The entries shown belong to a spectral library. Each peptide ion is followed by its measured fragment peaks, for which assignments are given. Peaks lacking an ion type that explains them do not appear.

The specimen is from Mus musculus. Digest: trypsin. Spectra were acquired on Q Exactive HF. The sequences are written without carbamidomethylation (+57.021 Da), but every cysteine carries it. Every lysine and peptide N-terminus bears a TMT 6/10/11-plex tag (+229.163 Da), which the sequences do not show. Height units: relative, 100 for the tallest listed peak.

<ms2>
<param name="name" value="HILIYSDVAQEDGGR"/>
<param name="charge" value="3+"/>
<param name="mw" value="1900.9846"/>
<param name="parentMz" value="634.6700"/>
<mz>110.072 112.088 136.076 158.093 175.119 200.103 230.171 240.661 272.135 289.162 297.203 339.235 367.230 387.163 404.189 452.318 480.314 533.233 565.404 593.399 644.264 661.292 678.488 706.484 732.330 831.399 946.420 1033.459 1071.604</mz>
<i>7 7 81 21 20 8 37 7 7 63 16 13 86 6 18 9 100 16 6 98 7 13 6 35 33 13 6 10 9</i>
<assignment>"imm. H" "imm. R-17" "imm. Y" "y1-17" "y1" "int AQ" "cleaved tag" "b2^2+" "y3-17" "y3" "b3^2+" "a1" "b1" "y4-17" "y4" "a2" "b2" "y5" "a3" "b3" "y6-17" "y6" "a4" "b4" "y7" "y8" "y9" "y10" "b7"</assignment>
</ms2>
P(correct): 0.99

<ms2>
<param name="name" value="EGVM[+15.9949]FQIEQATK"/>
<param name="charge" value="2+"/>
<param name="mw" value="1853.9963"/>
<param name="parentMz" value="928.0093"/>
<mz>120.081 230.171 331.218 359.213 376.276 416.235 477.324 487.309 515.304 548.362 598.341 659.395 662.339 676.420 745.408 787.454 805.464 873.470 896.008 918.549 986.552 1046.605 1115.593 1193.679 1243.653 1276.711</mz>
<i>7 100 20 29 42 28 25 58 33 18 23 7 8 17 13 6 20 29 35 13 10 6 13 7 8 9</i>
<assignment>"imm. F" "cleaved tag" "a1" "b1" "y1" "b2" "y2" "a3" "b3" "y3" "b4-64" "y4-17" "b4" "y4" "b5-64" "y5-18" "y5" "b6-64" "prec-64^2+" "y6" "b7-64" "y7" "b8-64" "y8" "b9-64" "y9-64"</assignment>
</ms2>
P(correct): 0.99

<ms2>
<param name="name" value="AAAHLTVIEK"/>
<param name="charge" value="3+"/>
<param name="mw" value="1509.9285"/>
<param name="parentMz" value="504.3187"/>
<mz>110.072 173.129 201.124 215.139 230.171 290.674 301.208 344.250 347.216 372.245 376.276 388.735 397.741 415.288 443.282 487.308 552.346 580.342 618.404 717.473 818.520</mz>
<i>89 5 3 4 30 35 6 5 4 30 23 19 5 11 100 4 14 28 20 10 6</i>
<assignment>"imm. H" "int TV-28" "int TV" "int LT" "cleaved tag" "b4^2+" "b1" "a2" "b5^2+" "b2" "y1" "b6-18^2+" "b6^2+" "a3" "b3" "y2-18" "a4" "b4" "y3" "y4" "y5"</assignment>
</ms2>
P(correct): 0.99

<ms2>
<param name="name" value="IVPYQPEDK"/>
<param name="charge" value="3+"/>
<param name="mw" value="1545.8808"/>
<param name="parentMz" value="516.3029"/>
<mz>101.072 102.056 136.076 199.108 227.103 230.171 315.259 343.255 376.276 414.329 442.323 491.303 539.377 602.333 620.346 674.446 702.441 717.400 828.435</mz>
<i>16 6 7 9 3 54 15 42 44 8 100 18 5 4 17 9 14 26 3</i>
<assignment>"imm. Q" "imm. E" "imm. Y" "int PE-28" "int PE" "cleaved tag" "a1" "b1" "y1" "a2" "b2" "y2" "b3" "y3-18" "y3" "a4" "b4" "y4" "y5-17"</assignment>
</ms2>
P(correct): 0.99

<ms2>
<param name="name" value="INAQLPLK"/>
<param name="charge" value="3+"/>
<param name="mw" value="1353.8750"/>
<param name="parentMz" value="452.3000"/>
<mz>101.072 230.171 293.710 315.260 343.255 376.276 429.302 457.298 489.361 500.340 528.336 586.414 628.399 656.394</mz>
<i>9 68 11 17 35 100 6 88 65 27 50 68 28 56</i>
<assignment>"imm. Q" "cleaved tag" "y3^2+" "a1" "b1" "y1" "a2" "b2" "y2" "a3" "b3" "y3" "a4" "b4"</assignment>
</ms2>
P(correct): 0.99